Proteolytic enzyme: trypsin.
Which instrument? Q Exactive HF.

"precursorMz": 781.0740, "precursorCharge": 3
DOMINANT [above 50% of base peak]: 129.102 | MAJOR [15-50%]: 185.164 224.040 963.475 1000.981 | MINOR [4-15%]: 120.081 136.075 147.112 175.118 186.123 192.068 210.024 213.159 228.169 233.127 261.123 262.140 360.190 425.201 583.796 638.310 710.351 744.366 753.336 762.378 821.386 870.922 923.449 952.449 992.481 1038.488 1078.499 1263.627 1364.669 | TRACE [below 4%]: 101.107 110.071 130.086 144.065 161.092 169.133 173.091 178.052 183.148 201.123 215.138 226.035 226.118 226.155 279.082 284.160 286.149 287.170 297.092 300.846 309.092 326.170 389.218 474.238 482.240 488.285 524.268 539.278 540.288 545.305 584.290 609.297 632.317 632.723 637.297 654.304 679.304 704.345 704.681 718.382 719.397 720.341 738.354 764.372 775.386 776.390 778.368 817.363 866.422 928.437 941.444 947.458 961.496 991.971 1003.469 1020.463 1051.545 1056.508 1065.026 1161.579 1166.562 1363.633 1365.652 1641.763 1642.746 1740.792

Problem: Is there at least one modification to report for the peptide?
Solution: None.

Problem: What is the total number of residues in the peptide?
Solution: It contains 21 residues.

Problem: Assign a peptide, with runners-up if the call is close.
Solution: LVKPYVGGYTGKDPLDNVYDK
Estimated probability: 99%

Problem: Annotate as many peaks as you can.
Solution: y1 at 147.112; y2 at 262.140; y3 at 425.201; y4 at 524.268; y5 at 638.310; y6 at 753.336; y7 at 866.422; y8 at 963.475; y8++ at 482.240; y9 at 1078.499; y11++ at 632.317; y12 at 1364.669; y13++ at 764.372; y15 at 1641.763; y15++ at 821.386; y16++ at 870.922; y17++ at 952.449; y18++ at 1000.981; y19++ at 1065.026; y19+++ at 710.351; b2 at 213.159; y1-H2O at 129.102; y1-NH3 at 130.086; y18-H2O++ at 991.971; y19-NH3++ at 1056.508; a2 at 185.164; internal TGK at 287.170; internal DPL at 326.170; internal PYV at 360.190; internal KPY at 389.218; internal VKPY at 488.285; internal PLDNV at 539.278; internal PYVGGY at 637.297; imm. K at 101.107; imm. Y at 136.075; y18-H2O++ 13C at 992.481